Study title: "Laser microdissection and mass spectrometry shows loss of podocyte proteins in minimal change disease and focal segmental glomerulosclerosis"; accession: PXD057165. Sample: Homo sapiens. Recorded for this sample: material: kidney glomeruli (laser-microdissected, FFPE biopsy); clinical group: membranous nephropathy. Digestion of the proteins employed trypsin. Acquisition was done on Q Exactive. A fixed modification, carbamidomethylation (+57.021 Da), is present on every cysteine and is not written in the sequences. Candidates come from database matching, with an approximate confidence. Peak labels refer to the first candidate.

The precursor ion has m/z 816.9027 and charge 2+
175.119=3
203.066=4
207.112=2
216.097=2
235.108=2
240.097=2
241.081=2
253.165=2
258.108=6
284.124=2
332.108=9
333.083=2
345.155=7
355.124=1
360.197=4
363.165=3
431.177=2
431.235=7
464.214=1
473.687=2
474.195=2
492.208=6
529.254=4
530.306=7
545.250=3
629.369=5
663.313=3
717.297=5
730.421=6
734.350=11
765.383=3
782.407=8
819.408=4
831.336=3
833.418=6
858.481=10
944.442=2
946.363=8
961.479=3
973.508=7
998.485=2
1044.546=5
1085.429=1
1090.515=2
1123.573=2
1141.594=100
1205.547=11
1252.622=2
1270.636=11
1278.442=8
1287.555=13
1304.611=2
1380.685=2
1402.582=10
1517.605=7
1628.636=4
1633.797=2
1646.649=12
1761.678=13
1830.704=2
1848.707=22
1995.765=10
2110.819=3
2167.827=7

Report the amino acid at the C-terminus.
R (arginine).

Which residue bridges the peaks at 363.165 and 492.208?
Observed difference: 129.043. Matching residue: glutamate (E). Residue mass: 129.043.

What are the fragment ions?
| m/z | ion |
|---|---|
| 175.119 | y1 |
| 207.112 | a2 |
| 216.097 | int. SQ |
| 235.108 | b2 |
| 240.097 | int. QE-H2O |
| 258.108 | int. QE |
| 284.124 | int. PAD |
| 345.155 | b3-H2O |
| 360.197 | y3 |
| 363.165 | b3 |
| 431.235 | y4 |
| 464.214 | a4 |
| 474.195 | b4-H2O |
| 492.208 | b4 |
| 530.306 | y5 |
| 629.369 | y6 |
| 730.421 | y7 |
| 734.350 | y14-H2O 2+ |
| 858.481 | y8 |
| 973.508 | y9 |
| 1044.546 | y10 |
| 1123.573 | y11-H2O |
| 1141.594 | y11 |
| 1252.622 | y12-H2O |
| 1270.636 | y12 |
| 1380.685 | y13-H2O |

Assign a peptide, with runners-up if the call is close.
FSQEPADQTVVAGQR
Conf.: 0.99
Other possibilities: none close

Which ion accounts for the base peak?
m/z 1141.594 is labelled y11, which refers to the last 11 residues (PADQTVVAGQR), charge 1+.